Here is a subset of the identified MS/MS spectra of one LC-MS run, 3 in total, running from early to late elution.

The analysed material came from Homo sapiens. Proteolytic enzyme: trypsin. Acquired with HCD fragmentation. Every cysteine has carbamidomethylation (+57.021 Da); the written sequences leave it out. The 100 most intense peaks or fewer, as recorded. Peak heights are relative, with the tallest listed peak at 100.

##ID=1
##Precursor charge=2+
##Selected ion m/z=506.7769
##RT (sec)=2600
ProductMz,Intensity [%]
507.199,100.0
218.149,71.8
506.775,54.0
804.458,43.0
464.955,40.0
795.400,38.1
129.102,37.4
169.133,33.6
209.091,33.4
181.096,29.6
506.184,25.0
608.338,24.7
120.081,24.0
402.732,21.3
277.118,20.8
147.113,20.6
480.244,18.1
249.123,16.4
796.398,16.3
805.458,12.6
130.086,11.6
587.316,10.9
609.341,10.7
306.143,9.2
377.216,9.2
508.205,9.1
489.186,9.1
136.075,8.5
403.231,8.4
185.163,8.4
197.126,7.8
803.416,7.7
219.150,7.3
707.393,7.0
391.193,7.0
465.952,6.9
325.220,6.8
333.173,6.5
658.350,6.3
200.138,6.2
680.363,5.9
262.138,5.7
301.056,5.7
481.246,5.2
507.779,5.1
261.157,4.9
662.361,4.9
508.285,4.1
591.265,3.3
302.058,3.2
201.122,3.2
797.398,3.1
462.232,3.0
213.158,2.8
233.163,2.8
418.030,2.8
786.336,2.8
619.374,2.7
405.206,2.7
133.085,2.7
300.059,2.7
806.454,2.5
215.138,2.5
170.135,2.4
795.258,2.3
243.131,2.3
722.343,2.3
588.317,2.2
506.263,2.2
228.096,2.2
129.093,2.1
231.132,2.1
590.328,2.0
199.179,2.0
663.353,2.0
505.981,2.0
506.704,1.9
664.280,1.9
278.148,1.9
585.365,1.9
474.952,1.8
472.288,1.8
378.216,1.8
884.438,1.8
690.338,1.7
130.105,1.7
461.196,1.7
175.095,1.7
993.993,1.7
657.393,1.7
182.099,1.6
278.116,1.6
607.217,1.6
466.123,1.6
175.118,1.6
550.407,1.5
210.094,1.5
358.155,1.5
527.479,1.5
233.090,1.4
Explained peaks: 120.081 is imm. F, 129.102 is y1-H2O, 130.086 is y1-NH3, 130.105 is y1-H2O M+1, 147.113 is y1, 169.133 is PV-CO internal, 170.135 is PV-CO internal M+1, 181.096 is a2, 182.099 is a2 M+1, 197.126 is PV internal, 200.138 is y2-H2O, 201.122 is y2-NH3, 209.091 is b2, 210.094 is b2 M+1, 218.149 is y2, 219.150 is y2 M+1, 278.148 is a3, 306.143 is b3, 325.220 is PVK internal, 333.173 is y3, 391.193 is KFD internal, 402.732 is y7++, 403.231 is y7++ M+1, 462.232 is y4-H2O, 472.288 is PVKF internal, 480.244 is y4, 481.246 is y4 M+1, 506.775 is prec++, 587.316 is PVKFD internal, 588.317 is PVKFD internal M+1, 590.328 is y5-H2O, 608.338 is y5, 609.341 is y5 M+1, 658.350 is PVKFDA internal, 662.361 is b6-H2O, 663.353 is b6-NH3, 795.400 is b7, 796.398 is b7 M+1, 797.398 is b7 M+2, 804.458 is y7, 805.458 is y7 M+1, 806.454 is y7 M+2
Possible peptides:
1) [Gln->pyro-Glu]-QPPVKFDAK	high, 99%

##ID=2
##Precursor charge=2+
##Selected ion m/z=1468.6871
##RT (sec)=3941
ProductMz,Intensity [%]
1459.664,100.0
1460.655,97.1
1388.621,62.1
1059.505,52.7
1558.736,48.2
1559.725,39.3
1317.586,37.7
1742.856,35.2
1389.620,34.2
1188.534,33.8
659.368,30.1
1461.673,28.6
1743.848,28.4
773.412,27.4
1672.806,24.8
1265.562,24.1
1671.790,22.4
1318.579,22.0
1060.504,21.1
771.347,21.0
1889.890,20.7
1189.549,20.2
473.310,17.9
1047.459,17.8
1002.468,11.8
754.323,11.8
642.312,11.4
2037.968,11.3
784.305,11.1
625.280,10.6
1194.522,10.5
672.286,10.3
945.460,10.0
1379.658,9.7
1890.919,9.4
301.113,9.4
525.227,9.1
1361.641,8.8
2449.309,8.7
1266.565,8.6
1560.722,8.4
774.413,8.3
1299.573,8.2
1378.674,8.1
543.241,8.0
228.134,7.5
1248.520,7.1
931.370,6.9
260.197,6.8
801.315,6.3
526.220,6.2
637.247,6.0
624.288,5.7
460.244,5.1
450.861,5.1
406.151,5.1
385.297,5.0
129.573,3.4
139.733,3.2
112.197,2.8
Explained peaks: 228.134 is NL internal, 260.197 is y2, 301.113 is GEN internal, 473.310 is y4, 624.288 is b6-H2O, 625.280 is b6-NH3, 642.312 is b6, 659.368 is y6, 754.323 is b7-NH3, 771.347 is b7, 773.412 is y7, 774.413 is y7 M+1, 945.460 is y9, 1002.468 is y10, 1047.459 is b9, 1059.505 is y11, 1060.504 is y11 M+1, 1188.534 is y12, 1194.522 is b10, 1248.520 is b11-NH3, 1265.562 is b11, 1266.565 is b11 M+1, 1299.573 is y13-H2O, 1317.586 is y13, 1318.579 is y13 M+1, 1361.641 is b12-NH3, 1378.674 is b12, 1388.621 is y14, 1389.620 is y14 M+1, 1459.664 is y15, 1460.655 is y15 M+1, 1558.736 is y16, 1671.790 is y17, 1672.806 is y17 M+1, 1742.856 is y18, 1743.848 is y18 M+1, 1889.890 is y19
Possible peptides:
1) VEGENLEEFFALVAAEEGGGDNGENVLK	high, 99%

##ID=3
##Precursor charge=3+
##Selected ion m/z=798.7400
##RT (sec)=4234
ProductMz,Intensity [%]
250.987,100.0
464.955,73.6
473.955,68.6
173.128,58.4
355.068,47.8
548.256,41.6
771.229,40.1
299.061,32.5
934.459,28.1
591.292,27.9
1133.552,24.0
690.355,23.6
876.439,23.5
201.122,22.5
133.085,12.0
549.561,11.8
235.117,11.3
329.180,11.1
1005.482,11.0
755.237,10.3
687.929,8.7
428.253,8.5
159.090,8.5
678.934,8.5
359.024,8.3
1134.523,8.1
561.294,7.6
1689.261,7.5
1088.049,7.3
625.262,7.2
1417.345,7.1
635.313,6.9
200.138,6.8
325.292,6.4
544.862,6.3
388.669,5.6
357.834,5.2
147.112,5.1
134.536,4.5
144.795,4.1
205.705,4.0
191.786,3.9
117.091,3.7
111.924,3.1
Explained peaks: 147.112 is y1, 159.090 is imm. W, 173.128 is a2, 200.138 is y2-H2O, 201.122 is b2, 329.180 is b3, 428.253 is b4, 591.292 is y5, 635.313 is PHITDA internal, 690.355 is y6, 876.439 is y7, 934.459 is y16++, 1005.482 is y8, 1134.523 is y9
Possible peptides:
1) TVQVVPHITDAVQ[Deamidated]EWVMNQAK	high, 99%